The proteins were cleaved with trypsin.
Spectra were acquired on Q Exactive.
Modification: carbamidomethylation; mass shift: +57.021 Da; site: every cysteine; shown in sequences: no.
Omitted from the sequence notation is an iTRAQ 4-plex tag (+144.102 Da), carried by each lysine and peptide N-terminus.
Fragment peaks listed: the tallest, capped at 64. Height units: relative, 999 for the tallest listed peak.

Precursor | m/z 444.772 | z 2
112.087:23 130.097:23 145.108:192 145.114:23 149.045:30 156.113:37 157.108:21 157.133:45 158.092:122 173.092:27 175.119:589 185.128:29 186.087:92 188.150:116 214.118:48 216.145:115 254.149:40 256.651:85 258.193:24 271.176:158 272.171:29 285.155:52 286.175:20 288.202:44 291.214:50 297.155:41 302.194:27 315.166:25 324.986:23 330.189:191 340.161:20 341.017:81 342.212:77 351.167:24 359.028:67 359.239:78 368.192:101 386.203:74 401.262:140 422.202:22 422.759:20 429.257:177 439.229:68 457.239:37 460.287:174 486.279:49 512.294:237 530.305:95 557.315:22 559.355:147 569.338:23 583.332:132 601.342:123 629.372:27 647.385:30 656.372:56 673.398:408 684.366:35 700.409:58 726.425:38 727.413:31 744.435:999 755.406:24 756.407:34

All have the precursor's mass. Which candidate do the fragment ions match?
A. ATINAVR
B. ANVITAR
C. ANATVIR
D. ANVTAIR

Answer: D, ANVTAIR. Matched b and y ion counts: 3 for A, 7 for B, 7 for C and 11 for D.

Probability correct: 0.99
Peak assignments:
| m/z | ion |
|---|---|
| 175.119 | y1+ |
| 288.202 | y2+ |
| 359.239 | y3+ |
| 460.287 | y4+ |
| 559.355 | y5+ |
| 673.398 | y6+ |
| 216.145 | b1+ |
| 330.189 | b2+ |
| 429.257 | b3+ |
| 530.305 | b4+ |
| 601.342 | b5+ |
| 157.108 | y1-H2O+ |
| 158.092 | y1-NH3+ |
| 271.176 | y2-NH3+ |
| 342.212 | y3-NH3+ |
| 656.372 | y6-NH3+ |
| 512.294 | b4-H2O+ |
| 583.332 | b5-H2O+ |
| 188.150 | a1+ |
| 302.194 | a2+ |
| 401.262 | a3+ |
| 157.133 | internal-AI-CO |
| 173.092 | internal-TA |
| 185.128 | internal-AI |
| 214.118 | internal-NV |
| 286.175 | internal-TAI |
| 297.155 | internal-NVT-H2O |
| 315.166 | internal-NVT |
| 386.203 | internal-NVTA |
| 112.087 | imm(R-NH3) |
| 145.108 | tag ion |